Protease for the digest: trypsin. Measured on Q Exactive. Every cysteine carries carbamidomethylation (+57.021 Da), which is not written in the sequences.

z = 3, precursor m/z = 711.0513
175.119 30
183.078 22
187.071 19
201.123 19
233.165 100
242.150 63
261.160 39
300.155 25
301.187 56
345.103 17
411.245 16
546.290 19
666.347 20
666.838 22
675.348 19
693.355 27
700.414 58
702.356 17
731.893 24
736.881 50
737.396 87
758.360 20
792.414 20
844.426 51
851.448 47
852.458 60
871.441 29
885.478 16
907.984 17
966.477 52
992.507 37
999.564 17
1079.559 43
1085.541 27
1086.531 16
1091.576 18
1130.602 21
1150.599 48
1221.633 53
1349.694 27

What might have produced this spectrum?
1. ADLQGALLQAALDNPQTHVR - 90%

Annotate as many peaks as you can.
175.12 (y(1)) | 187.07 (b(2)) | 242.15 (int. LQ) | 300.16 (b(3)) | 411.25 (y(3)) | 666.35 (y(12)-18^2+) | 666.84 (y(12)-17^2+) | 675.35 (y(12)^2+) | 731.89 (y(13)^2+) | 737.40 (y(6)) | 851.45 (y(7)) | 852.46 (y(16)^2+) | 907.98 (y(17)-17^2+) | 966.48 (y(8)) | 1079.56 (y(9)) | 1150.60 (y(10)) | 1221.63 (y(11)) | 1349.69 (y(12))

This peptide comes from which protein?
FAD-binding protein (F7D13_13875, A0ABX6ENP6, Methylocystis rosea), residues 106 to 125.

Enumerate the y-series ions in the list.
y1, y3, y6, y7, y8, y9, y10, y11, y12, y13 and y16.